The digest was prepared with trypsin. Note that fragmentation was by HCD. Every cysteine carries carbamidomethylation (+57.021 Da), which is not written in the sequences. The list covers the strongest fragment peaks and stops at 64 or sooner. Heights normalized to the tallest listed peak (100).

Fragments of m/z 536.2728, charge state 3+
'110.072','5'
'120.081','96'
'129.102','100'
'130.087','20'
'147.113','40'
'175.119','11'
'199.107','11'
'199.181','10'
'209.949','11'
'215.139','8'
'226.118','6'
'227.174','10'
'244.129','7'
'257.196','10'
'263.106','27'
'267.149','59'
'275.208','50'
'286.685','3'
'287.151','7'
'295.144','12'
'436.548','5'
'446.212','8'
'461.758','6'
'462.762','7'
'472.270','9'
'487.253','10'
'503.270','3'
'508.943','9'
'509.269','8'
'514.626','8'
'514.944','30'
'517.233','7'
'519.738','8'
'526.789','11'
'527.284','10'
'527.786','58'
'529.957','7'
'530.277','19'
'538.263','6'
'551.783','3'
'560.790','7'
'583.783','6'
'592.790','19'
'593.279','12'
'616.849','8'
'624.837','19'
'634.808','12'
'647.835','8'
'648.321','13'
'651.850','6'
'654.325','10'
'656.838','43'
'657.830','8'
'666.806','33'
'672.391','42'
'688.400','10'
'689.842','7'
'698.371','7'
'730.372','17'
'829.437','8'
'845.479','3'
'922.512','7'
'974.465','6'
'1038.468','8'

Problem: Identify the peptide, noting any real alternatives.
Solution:
1. FFKDM[Oxidation]PHNALDKK (firm)

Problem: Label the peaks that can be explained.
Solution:
147.113 → y1+
275.208 → y2+
688.400 → y6+
922.512 → y8+
461.758 → y8++
592.790 → y10++
656.838 → y11++
730.372 → y12++
487.253 → y12+++
295.144 → b2+
538.263 → b4+
517.233 → b8++
666.806 → b11++
129.102 → y1-H2O+
130.087 → y1-NH3+
257.196 → y2-H2O+
560.790 → y10-CH4SO++
583.783 → y10-H2O++
624.837 → y11-CH4SO++
647.835 → y11-H2O++
648.321 → y11-NH3++
698.371 → y12-CH4SO++
267.149 → a2+
514.944 → precursor-CH4SO+++
244.129 → internal-KD
110.072 → imm. H
120.081 → imm. F